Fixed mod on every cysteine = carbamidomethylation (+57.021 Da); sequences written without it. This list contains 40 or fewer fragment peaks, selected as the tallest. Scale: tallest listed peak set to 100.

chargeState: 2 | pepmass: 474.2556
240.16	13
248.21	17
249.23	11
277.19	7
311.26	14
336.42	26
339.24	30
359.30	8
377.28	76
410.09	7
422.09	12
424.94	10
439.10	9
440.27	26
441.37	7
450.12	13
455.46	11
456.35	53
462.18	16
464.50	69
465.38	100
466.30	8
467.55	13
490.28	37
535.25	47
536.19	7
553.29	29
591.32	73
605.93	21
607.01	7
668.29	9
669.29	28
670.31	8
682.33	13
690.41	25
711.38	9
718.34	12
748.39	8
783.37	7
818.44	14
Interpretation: EQVTLETK
Match confidence: confident
PTMs: none
Calculated mass: 946.4971 Da
Error: -0.5 ppm
Share of listed intensity explained: 52%
Stretches of unproven order: T7-K8
Marked peaks:
ion	m/z
y2	248.21
y3	377.28
y4	490.28
y5	591.32
y6	690.41
y7	818.44
y3-H2O	359.30
b2-H2O	240.16
b3-H2O	339.24
b4-H2O	440.27
b5-H2O	553.29
b6-H2O	682.33
b7-H2O	783.37
precursor-H2O++	465.38
b4-H2O 13C	441.37

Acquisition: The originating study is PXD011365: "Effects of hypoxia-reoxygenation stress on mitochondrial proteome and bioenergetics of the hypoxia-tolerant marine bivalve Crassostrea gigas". Organism(s): Magallana gigas. Sample conditions: material: gill mitochondria; extract: phosphoprotein-enriched mitochondrial proteins. Protein cleavage by trypsin. The fragment scans are low resolution (about ±0.5 m/z).